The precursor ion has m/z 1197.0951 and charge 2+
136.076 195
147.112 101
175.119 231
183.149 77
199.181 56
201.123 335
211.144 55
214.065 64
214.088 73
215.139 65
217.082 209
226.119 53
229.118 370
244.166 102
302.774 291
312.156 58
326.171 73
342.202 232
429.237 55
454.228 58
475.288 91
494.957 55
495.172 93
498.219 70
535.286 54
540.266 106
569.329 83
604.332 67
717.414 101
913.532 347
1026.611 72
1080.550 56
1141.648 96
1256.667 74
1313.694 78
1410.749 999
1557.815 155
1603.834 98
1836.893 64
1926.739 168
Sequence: DLLSEYDFPGDDLPVIQ(+0.98)GSALK (prob. 99%)
Modifications: deamidation on Q17
Molecular formula: C108H165N23O38
Share of listed intensity explained: 71%
Observed mass: 2392.176 Da
Explained peaks: 136.08 (imm Y), 147.11 (y1), 183.15 (LP-CO internal), 201.12 (a2), 211.14 (LP internal), 217.08 (SE internal), 229.12 (b2), 326.17 (DLP internal), 342.20 (b3), 429.24 (b4), 475.29 (y5), 495.17 (SEYD internal), 498.22 (PGDDL internal), 540.27 (b5-H2O), 604.33 (y6), 717.41 (y7), 913.53 (y9), 1026.61 (y10), 1141.65 (y11), 1256.67 (y12), 1313.69 (y13), 1410.75 (y14), 1557.82 (y15)

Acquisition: Peptides were generated by digestion with trypsin. The experiment used Q Exactive as its mass spectrometer.